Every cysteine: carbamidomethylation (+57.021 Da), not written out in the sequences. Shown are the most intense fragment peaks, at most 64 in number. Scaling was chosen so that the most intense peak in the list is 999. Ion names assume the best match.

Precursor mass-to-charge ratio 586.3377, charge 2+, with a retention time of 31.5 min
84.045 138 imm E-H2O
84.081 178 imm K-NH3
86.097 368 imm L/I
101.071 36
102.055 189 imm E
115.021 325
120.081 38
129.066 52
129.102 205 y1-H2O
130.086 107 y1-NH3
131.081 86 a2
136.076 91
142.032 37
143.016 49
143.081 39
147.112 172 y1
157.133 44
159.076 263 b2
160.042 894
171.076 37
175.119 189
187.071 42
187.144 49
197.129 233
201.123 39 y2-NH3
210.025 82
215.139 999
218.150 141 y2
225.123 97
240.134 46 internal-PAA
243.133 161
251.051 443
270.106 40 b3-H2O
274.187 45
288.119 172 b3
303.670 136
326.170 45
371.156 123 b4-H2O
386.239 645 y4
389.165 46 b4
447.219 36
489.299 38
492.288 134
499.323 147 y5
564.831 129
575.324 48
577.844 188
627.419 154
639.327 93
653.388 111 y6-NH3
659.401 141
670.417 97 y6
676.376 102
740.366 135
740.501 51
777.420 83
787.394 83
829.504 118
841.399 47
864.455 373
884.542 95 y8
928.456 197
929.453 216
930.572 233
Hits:
1) TGETIK(+43.01)IPAAK | 90%
Calculated monoisotopic mass: 1170.6608 Da; Explained intensity: 34%; Cleavages seen: 8 of 10; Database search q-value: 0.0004; Source protein: Bacterial DNA-binding family protein (hupB, A0A081V8L5); Position in protein: 65-75; Observed mass: 1170.661 Da; Residues whose order the peaks leave open: T1-G2, P8-A9

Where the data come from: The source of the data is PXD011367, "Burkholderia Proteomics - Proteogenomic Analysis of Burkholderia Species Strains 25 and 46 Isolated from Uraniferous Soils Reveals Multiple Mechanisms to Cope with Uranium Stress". The sample was obtained from Burkholderia sp. H5.7(2011). The peptides result from digestion with trypsin. Data were collected on Q Exactive.